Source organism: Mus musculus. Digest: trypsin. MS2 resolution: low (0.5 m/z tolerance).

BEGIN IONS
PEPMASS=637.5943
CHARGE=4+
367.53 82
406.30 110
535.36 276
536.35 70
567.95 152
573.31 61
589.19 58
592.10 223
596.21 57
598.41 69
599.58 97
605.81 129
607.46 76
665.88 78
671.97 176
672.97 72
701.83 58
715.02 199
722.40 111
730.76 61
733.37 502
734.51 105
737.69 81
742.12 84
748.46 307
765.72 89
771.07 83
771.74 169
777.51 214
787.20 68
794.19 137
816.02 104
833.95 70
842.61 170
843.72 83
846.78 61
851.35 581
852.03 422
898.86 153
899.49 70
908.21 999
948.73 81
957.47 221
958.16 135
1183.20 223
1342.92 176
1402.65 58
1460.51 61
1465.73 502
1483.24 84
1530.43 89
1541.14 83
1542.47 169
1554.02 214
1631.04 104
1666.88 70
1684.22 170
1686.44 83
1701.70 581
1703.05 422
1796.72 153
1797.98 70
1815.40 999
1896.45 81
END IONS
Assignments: y7^2 = 367.53; y4 = 406.30; y5 = 535.36; y5 M+1 = 536.35; b17^3 = 605.81; b19^3 = 671.97; b20^3 = 715.02; b13^2 = 730.76; y7 = 733.37; y7 M+1 = 734.51; b21^3 = 748.46; b22^3 = 777.51; b15^2 = 816.02; y16^2 = 833.95; b16-H2O^2 = 842.61; b16^2 = 851.35; b17^2 = 908.21; b18-H2O^2 = 948.73; b18^2 or y10-NH3 = 957.47; b13 = 1460.51; b15 = 1631.04; y16 = 1666.88; b16 = 1701.70; b17-NH3 = 1797.98
Interpretation: EVPLKDAKEYAESIGAIVVETSAK, 90%
Mods: none | Elemental formula: C113H187N27O39 | Precursor mass error: +0.1 ppm | Share of listed intensity explained: 46% | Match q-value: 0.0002 | Protein: Ras-related protein Rab-31 (Rab31, Q921E2) | Residues: 128-151 | Species: Mus musculus | Observed mass: 2546.348 Da | Order taken from the database: E1-K8, E9-S13, I14-G15, A23-K24